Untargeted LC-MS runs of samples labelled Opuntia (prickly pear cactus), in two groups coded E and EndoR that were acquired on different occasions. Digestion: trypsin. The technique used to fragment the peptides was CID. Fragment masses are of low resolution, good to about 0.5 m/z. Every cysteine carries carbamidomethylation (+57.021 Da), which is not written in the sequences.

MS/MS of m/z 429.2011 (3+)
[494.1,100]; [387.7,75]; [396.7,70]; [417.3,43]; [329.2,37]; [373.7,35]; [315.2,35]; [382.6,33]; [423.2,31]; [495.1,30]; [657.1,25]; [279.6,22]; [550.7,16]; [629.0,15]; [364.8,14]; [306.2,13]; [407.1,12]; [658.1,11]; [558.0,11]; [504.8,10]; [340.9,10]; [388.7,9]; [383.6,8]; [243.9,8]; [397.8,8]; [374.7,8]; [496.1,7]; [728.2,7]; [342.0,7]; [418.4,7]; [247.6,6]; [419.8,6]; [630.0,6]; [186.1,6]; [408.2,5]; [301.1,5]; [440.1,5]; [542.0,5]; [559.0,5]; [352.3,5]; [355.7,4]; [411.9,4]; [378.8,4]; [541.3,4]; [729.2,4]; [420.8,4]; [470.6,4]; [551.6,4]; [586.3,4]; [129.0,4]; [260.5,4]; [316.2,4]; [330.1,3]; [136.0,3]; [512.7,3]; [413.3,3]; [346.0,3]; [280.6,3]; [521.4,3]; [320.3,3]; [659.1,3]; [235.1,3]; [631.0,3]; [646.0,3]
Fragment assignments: 243.9 y2; 407.1 y3; 494.1 y4; 657.1 y5; 329.2 y5++; 728.2 y6; 364.8 y6++; 470.6 y8++; 550.7 y9++; 346.0 b3; 558.0 b5; 279.6 b5++; 629.0 b6; 315.2 b6++; 396.7 b7++; 306.2 b6-H2O++; 387.7 b7-H2O++; 423.2 precursor-H2O+++; 495.1 y4 isotope; 559.0 b5 isotope; 630.0 b6 isotope; 658.1 y5 isotope; 729.2 y6 isotope
Peptide call: GKCPDAYSYPK 0.99
Modifications: only the fixed ones; Elemental formula: C57H84N14O18S; Explained intensity: 65%; Bonds covered: 7 of 10; Order not fixed by the main ion series: G1-K2, P4-D5, P10-K11